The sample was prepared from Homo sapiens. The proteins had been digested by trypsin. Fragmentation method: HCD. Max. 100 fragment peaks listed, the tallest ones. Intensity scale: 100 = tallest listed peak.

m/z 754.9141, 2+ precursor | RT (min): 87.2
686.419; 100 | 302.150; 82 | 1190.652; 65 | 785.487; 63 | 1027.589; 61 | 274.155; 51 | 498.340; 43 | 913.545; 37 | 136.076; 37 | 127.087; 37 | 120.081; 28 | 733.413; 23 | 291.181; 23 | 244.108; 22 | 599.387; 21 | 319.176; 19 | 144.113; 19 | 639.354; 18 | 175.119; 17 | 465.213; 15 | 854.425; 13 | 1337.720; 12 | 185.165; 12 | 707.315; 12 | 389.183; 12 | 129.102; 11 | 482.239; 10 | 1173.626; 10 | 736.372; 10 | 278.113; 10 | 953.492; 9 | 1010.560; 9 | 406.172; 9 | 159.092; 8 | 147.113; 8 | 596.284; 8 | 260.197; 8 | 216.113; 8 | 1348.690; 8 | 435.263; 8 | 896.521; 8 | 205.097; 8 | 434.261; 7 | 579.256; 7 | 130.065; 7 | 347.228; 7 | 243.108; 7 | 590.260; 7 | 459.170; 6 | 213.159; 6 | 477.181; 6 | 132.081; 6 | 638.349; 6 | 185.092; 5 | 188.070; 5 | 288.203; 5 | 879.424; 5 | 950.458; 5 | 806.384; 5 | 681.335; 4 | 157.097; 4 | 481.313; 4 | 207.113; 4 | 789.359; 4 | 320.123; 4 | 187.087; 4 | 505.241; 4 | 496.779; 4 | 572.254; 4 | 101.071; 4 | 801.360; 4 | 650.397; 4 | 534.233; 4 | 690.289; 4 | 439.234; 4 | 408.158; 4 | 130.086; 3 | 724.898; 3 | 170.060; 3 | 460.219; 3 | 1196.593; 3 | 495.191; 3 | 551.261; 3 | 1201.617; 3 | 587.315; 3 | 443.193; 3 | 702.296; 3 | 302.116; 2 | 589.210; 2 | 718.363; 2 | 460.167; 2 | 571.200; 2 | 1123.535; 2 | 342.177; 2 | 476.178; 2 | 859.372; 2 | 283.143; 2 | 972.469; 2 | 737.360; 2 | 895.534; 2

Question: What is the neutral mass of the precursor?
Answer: It is 1507.814 Da, since (m/z − 1.00728) × 2 gives that value.

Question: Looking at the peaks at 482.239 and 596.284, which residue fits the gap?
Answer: For a gap of 114.045, the match is asparagine (N), with residue mass 114.043.

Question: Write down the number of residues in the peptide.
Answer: Its length is 12 residues.

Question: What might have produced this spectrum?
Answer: [Carbamyl]-KFYNQVSTPLLR
Estimated probability: 98%

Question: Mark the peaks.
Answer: 101.07 immonium Q, 120.08 immonium F, 136.08 immonium Y, 144.11 a1, 175.12 y1, 243.11 internal NQ, 278.11 internal YN, 288.20 y2, 291.18 a2, 302.15 b2-NH3, 319.18 b2, 342.18 internal NQV, 406.17 internal YNQ, 465.21 b3-NH3, 481.31 y4-NH3, 482.24 b3, 498.34 y4, 505.24 internal YNQV, 579.26 b4-NH3, 587.32 y10-NH3^2, 596.28 b4, 599.39 y5, 686.42 y6, 707.32 b5-NH3, 785.49 y7, 806.38 b6-NH3, 895.53 y8-H2O, 896.52 y8-NH3, 913.55 y8, 1010.56 y9-NH3, 1027.59 y9, 1173.63 y10-NH3, 1190.65 y10, 1337.72 y11

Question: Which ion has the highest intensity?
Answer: It is y6 at m/z 686.419: the last 6 residues (STPLLR), charge 1+.

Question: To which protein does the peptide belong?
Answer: Inter-alpha-trypsin inhibitor heavy chain H2 (ITIH2, P19823), residues 488 to 499.

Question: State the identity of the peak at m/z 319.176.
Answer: The peak at m/z 319.176 comes from b2, that is, the first 2 residues (KF), charge 1+.